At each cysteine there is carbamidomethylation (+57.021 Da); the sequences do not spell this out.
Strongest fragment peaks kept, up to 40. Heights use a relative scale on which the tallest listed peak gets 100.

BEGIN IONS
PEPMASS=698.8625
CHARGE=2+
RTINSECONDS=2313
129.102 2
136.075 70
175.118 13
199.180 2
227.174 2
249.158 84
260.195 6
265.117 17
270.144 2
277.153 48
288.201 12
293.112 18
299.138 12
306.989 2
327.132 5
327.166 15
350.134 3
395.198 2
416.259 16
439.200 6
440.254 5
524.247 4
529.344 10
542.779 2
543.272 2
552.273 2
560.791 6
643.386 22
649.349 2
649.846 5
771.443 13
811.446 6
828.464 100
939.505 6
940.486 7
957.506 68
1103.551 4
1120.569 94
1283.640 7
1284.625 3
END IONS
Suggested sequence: LYYEGQNLQLR - 0.99
Mods: none; Chemical formula: C63H97N17O19; Precursor error: -3.0 ppm; Taxon: Homo sapiens
Peak assignments:
  136.075 imm(Y)
  175.118 y1+
  249.158 a2+
  265.117 internal-YE-CO
  277.153 b2+
  288.201 y2+
  293.112 internal-YE
  299.138 internal-YY-CO
  327.132 internal-YY
  350.134 internal-YEG
  416.259 y3+
  529.344 y4+
  552.273 y9-NH3++
  560.791 y9++
  643.386 y5+
  771.443 y6+
  811.446 y7-NH3+
  828.464 y7+
  940.486 y8-NH3+
  957.506 y8+
  1103.551 y9-NH3+
  1120.569 y9+
  1283.640 y10+

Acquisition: The biological source of the sample is Homo sapiens. Which fragmentation method? HCD.